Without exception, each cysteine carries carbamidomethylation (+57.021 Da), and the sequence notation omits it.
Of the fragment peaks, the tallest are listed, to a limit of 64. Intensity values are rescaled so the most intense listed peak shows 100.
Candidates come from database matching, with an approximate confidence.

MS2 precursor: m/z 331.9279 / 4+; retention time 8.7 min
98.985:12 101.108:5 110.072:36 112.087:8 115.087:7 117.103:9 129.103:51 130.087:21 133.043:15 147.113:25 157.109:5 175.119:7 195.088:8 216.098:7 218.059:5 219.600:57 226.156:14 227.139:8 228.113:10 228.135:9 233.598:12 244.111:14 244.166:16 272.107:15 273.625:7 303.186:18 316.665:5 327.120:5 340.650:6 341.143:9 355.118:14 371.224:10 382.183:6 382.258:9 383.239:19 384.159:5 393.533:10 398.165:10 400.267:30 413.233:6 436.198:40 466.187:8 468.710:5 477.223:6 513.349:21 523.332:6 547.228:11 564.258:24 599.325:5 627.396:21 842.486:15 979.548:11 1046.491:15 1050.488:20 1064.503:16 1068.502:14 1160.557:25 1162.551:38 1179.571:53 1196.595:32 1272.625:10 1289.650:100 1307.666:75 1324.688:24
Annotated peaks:
a1	101.11
H immonium	110.07
R-NH3 immonium	112.09
y1-H2O	129.10
y1-NH3	130.09
C(cam) immonium	133.04
y1	147.11
y2-H2O	226.16
y2-NH3	227.14
b4-NH3²⁺	233.60
y2	244.17
b2-NH3	272.11
b6-H2O²⁺	340.65
b6-NH3²⁺	341.14
internal CGH	355.12
y6²⁺	371.22
y3-H2O	382.26
y3-NH3	383.24
b10³⁺	393.53
b7-NH3²⁺	398.17
y3	400.27
y7-NH3²⁺	413.23
b4-NH3	466.19
y4	513.35
y5	627.40
y7	842.49
y8	979.55
b9-NH3	1064.50
y10-NH3	1179.57
y10	1196.60
precursor	1324.69
Proposed peptide: KCGHTNNLRPK
Confidence: 99%
Also possible: none
PTMs: only the fixed ones; Precursor error: -0.4 ppm; Cleavages seen: 9 of 10; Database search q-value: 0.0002

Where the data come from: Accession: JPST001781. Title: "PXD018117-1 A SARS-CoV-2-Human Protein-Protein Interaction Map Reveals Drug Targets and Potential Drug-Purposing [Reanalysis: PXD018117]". Proteins were digested with trypsin. Measured on Q Exactive Plus.